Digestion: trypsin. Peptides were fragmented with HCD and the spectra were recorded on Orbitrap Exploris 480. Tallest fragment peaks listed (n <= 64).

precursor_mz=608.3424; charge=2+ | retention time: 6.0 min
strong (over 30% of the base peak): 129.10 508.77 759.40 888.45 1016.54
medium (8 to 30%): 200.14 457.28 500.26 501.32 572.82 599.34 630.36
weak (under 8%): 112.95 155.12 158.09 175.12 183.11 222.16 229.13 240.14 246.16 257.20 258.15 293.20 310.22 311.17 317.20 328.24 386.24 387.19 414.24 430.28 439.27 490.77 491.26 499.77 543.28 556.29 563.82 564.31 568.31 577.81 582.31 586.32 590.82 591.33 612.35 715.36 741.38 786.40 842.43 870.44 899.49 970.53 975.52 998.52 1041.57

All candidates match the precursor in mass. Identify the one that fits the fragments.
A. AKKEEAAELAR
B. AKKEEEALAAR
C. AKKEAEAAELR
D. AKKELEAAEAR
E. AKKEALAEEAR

B
The b and y ions that match come to 14 for A, 20 for B, 10 for C, 12 for D and 12 for E.

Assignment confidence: 99%
Peak identities: 175.12 y1 | 246.16 y2 | 317.20 y3 | 430.28 y4 | 501.32 y5 | 630.36 y6 | 759.40 y7 | 888.45 y8 | 1016.54 y9 | 508.77 y9²⁺ | 572.82 y10²⁺ | 200.14 b2 | 328.24 b3 | 457.28 b4 | 586.32 b5 | 715.36 b6 | 786.40 b7 | 899.49 b8 | 970.53 b9 | 1041.57 b10 | 158.09 y1-NH3 | 229.13 y2-NH3 | 612.35 y6-H2O | 870.44 y8-H2O | 499.77 y9-H2O²⁺ | 500.26 y9-NH3²⁺ | 563.82 y10-H2O²⁺ | 564.31 y10-NH3²⁺ | 183.11 b2-NH3 | 310.22 b3-H2O | 439.27 b4-H2O | 568.31 b5-H2O | 599.34 precursor-H2O²⁺ | 240.14 int. KE-H2O | 257.20 int. KK | 258.15 int. KE | 386.24 int. KKE | 387.19 int. KEE